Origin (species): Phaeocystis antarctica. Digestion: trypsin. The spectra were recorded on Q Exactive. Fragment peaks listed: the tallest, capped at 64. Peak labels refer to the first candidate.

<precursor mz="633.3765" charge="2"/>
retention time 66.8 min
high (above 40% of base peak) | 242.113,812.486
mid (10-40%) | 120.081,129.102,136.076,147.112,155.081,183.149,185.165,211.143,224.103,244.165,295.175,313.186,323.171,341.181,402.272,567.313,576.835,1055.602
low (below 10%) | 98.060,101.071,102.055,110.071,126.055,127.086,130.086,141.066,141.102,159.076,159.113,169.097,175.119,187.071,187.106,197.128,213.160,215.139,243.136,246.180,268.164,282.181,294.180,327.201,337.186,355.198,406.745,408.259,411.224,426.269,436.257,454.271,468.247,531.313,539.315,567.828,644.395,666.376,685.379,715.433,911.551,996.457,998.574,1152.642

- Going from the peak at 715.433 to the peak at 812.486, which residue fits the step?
  Subtraction gives 97.053, which matches the residue mass of proline (P) (97.053).

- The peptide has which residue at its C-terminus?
  Lysine, i.e. K.

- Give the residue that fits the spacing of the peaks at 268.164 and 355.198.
  For a gap of 87.034, the match is serine (S), with residue mass 87.032.

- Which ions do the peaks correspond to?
  147.112	y1 +K
246.180	y2 +V
402.272	y4 +GV
531.313	y5 +E
644.395	y6 +L
715.433	y7 +A
812.486	y8 +P
406.745	y8²⁺
911.551	y9 +V
998.574	y10 +S
1055.602	y11 +G
1152.642	y12 +P
576.835	y12²⁺
211.143	b2 +IP
268.164	b3 +G
355.198	b4 +S
454.271	b5 +V
129.102	y1-H2O
130.086	y1-NH3
567.828	y12-H2O²⁺
337.186	b4-H2O
436.257	b5-H2O
183.149	a2
327.201	a4
426.269	a5
127.086	int(PG-CO)
141.102	int(PA-CO)
155.081	int(PG)
159.076	int(EG-CO)
159.113	int(SV-CO)
169.097	int(PA)
187.071	int(EG)
187.106	int(SV)
197.128	int(VP)
224.103	int(PGS-H2O)
242.113	int(PGS)
282.181	int(PAL)
341.181	int(PGSV)
411.224	int(PALE)
468.247	int(PALEG)
567.313	int(PALEGV)
102.055	E immonium

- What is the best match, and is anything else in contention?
  IPGSVPALEGVVK (very high)

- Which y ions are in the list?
  y1, y2, y4, y5, y6, y7, y8, y9, y10, y11 and y12.

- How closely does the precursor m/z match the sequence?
  We calculate m/z 633.3768, so the error is -0.5 ppm.

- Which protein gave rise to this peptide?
  Chloroplast light harvesting protein (PANT1444_LOCUS8751, A0A7S0EKQ4), residues 257 to 269.

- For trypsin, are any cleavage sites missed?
  None.